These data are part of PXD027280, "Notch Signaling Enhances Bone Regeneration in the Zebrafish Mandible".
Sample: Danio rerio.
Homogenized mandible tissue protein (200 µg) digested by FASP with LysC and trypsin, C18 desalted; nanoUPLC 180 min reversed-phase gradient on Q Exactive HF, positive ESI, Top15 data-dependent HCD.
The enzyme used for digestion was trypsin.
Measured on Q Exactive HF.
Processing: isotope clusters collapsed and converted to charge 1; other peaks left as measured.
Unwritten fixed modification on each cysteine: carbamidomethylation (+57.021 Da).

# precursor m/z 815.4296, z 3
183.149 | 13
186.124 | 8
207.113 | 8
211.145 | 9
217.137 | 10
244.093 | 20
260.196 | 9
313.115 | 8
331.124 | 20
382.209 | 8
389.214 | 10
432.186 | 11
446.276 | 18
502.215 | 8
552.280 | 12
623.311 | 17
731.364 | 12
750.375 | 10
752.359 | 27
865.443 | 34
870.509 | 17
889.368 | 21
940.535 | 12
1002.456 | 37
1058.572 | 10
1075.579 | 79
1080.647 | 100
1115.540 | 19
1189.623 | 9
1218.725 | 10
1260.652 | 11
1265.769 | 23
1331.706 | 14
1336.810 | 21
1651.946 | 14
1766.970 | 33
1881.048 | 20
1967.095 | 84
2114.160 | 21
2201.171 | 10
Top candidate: AGDSFSIDSDIAGKPLPDIVWLK [99%]
Calculated mass: 2443.2635 Da | Cleavages seen: 12 of 22 | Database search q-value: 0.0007 | Protein match: Titin isoform X1 (ttn.2, A0AC58GHF7) | Residues: 23419-23441 | Organism: Danio rerio | Measured neutral mass: 2443.267 Da | Residues whose order the peaks leave open: A1-D3, S9-I11, G13-K14, P15-L16, P17-V20, L22-K23
Interpreted peaks:
- y9, 1080.647
- y18, 1967.095
- y16, 1766.970
- y11, 1265.769
- y19, 2114.160
- y12, 1336.810
- b4, 331.124
- b3, 244.093
- y3, 446.276
- y7, 870.509
- y15, 1651.946
- PL-CO internal, 183.149
- y17 2+, 940.535
- y20, 2201.171
- y2, 260.196
- PL internal, 211.145
- GK internal, 186.124
- b4-H2O, 313.115